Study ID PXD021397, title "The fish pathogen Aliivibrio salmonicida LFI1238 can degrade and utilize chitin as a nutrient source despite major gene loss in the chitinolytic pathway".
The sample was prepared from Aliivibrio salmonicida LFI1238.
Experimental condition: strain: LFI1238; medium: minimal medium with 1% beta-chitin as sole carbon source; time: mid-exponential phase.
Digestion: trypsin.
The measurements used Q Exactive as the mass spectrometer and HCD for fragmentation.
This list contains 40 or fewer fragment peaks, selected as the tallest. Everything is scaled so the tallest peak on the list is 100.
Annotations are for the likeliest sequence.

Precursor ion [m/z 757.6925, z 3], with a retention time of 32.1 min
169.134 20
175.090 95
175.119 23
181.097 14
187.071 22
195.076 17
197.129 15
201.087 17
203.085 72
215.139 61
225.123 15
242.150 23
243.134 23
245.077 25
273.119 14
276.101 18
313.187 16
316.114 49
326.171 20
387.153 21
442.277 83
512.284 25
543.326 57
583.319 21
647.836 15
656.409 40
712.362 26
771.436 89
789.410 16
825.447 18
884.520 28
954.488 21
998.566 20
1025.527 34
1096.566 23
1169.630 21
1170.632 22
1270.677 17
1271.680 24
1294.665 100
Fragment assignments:
  1294.665 y_12+
  175.090 a_2+
  203.085 b_2+
  316.114 ADE internal
  1025.527 y_9+
  712.362 y_6+
  512.284 y_4+
  1096.566 y_10+
  583.319 y_5+
  954.488 y_8+
  387.153 ADEA internal
  825.447 y_7+
  313.187 ALQ internal
  647.836 y_12++
Best match: AMADEALQM(+15.99)PTAAEIEAHVEK
Assignment confidence: 0.90
PTMs: oxidation on M9
Precursor mass error: -0.1 ppm
Bonds covered: 9 of 20
Organism: Aliivibrio salmonicida
Residues whose order the peaks leave open: A1-M2, A3-M9, P10-T11, H18-K21